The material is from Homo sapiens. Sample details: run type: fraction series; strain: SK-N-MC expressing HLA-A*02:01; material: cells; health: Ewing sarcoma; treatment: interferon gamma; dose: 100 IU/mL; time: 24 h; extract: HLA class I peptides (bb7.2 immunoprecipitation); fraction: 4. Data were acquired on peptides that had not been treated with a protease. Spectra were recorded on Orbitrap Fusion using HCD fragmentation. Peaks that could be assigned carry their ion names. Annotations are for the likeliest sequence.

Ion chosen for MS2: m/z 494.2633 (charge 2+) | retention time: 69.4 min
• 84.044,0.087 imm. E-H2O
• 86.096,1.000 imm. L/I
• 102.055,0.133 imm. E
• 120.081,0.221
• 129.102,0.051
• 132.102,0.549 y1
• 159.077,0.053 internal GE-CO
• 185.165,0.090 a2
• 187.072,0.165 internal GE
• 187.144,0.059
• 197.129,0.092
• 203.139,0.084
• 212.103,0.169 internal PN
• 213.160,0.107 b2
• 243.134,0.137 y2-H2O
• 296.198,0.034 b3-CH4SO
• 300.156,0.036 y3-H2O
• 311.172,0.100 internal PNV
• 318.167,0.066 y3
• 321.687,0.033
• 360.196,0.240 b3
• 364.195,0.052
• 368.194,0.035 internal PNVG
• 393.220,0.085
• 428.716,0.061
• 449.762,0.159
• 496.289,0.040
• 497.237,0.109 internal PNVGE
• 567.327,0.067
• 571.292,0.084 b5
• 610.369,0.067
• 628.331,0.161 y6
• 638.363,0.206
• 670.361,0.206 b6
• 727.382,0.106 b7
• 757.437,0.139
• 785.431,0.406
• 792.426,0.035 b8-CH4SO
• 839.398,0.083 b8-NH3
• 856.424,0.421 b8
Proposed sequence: VLM(+15.99)PNVGEI
P(correct): 0.99
Modifications: oxidation on M3
Formula: C43H74N10O14S
Theoretical neutral mass: 986.5107 Da
Bonds covered: 6 of 8
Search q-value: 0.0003
Source protein: Asparagine--tRNA ligase, cytoplasmic (NARS1, O43776)
Residues: 464-472
Measured neutral mass: 986.512 Da
Residues the ladder does not order: V1-L2, P4-N5
Probable second peptide in the scan: RLPEAAFLA (2+), giving 203.14 y2, 496.29 b4, 567.33 b5, 638.36 b6, 785.43 b7